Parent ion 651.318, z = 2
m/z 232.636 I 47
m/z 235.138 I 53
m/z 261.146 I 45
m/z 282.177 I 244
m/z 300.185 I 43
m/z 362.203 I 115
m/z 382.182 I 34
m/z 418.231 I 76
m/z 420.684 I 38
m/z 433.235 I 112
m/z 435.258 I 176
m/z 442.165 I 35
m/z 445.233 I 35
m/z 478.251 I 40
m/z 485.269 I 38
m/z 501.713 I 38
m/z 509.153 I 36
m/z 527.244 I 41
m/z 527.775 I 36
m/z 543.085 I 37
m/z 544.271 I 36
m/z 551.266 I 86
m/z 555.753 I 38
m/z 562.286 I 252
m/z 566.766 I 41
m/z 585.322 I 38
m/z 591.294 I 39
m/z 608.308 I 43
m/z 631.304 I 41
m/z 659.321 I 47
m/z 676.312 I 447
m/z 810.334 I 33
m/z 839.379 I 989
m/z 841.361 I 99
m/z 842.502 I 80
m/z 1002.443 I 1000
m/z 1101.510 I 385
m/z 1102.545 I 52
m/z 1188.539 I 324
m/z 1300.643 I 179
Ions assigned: 282.18 [b3-H2O] | 300.19 [b3] | 362.20 [y4] | 433.24 [y5] | 445.23 [b4-H2O] | 544.27 [y6-H2O] | 551.27 [y10++] | 562.29 [y6] | 608.31 [b5-H2O] | 676.31 [y7] | 839.38 [y8] | 1002.44 [y9] | 1101.51 [y10] | 1188.54 [y11]
Top candidate: ISVYYNEATGGK
Probability correct: 0.99
Modified residues: none; Molecular formula: C58H88N14O20; Matched intensity: 74%; Protein: Tubulin beta chain (TUBB, P07437); Protein's organism: Homo sapiens; Observed mass: 1300.621 Da; Residues the ladder does not order: T9-K12

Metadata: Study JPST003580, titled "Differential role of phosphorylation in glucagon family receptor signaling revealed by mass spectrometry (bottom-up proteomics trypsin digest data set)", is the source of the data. Organism(s): Homo sapiens. The sample: strain: FreeStyle 293-F; material: cells; treatment: vehicle (DMSO); time: 10 min. Enzyme: trypsin.